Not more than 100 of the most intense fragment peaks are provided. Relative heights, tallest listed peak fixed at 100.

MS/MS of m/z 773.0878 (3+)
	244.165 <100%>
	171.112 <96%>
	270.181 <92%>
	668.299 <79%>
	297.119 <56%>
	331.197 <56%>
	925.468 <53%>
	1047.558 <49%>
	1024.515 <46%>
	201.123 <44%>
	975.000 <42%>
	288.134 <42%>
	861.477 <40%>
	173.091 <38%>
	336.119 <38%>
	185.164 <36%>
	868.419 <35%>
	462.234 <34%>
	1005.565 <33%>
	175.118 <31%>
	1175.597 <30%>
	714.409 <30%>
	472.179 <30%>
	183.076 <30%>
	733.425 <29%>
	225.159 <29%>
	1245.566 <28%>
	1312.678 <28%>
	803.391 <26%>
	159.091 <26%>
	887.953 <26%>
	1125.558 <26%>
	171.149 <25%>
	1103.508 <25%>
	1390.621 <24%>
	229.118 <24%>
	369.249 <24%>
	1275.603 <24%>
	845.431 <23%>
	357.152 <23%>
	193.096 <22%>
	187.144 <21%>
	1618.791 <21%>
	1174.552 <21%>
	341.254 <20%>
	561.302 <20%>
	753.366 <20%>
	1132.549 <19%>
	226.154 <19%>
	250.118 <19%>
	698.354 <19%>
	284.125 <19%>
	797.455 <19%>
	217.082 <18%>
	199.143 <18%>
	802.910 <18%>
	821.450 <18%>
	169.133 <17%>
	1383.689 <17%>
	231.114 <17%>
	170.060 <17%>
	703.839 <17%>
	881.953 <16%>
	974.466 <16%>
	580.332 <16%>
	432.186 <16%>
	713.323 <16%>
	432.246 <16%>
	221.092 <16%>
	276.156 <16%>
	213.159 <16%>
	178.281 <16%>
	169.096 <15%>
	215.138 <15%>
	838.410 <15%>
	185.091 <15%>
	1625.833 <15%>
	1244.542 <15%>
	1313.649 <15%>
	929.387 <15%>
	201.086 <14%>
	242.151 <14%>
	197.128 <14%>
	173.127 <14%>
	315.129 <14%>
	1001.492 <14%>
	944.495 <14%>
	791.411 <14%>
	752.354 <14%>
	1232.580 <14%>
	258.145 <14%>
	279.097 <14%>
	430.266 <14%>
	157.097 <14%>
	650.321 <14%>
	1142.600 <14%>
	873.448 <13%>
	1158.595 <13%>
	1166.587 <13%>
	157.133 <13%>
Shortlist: {"VAVVVSHELAHQWFGNIVSPK": "99%"}
Mods: none | Calculated mass: 2316.2379 Da | Precursor mass error: +1.6 ppm | Explained intensity: 33% | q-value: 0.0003 | Neutral mass: 2316.242 Da | Residues the ladder does not order: V1-A2, L9-A10, H11-Q12, G15-N16, P20-K21
Fragment matches:
y3-H2O 2+	157.097
W immonium	159.091
b2	171.112
y2-H2O	226.154
y2	244.165
b3	270.181
y3	331.197
a4	341.254
b4	369.249
y4	430.266
y7	714.409
b8	821.450
y8	861.477
y15 2+	881.953
b16 2+	887.953
y16 2+	925.468
b17 2+	944.495
y17 2+	975.000
b10	1005.565
y9	1047.558
y10-NH3	1158.595
y11	1312.678
y14	1625.833

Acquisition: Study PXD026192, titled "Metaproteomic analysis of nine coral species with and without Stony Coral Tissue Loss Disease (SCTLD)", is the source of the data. Coral skeleton with tissue was lysed in 5% SDS by brushing and tip sonication, then reduced (DTT), alkylated (CAA) and trypsin-digested on micro S-traps; label-free bottom-up LC-MS/MS on an Orbitrap Fusion Lumos. Sample conditions: organism: Dichocoenia stokesii; material: coral nubbin (tissue with skeleton). Digestion was done with trypsin. Spectra were acquired on Orbitrap Fusion Lumos.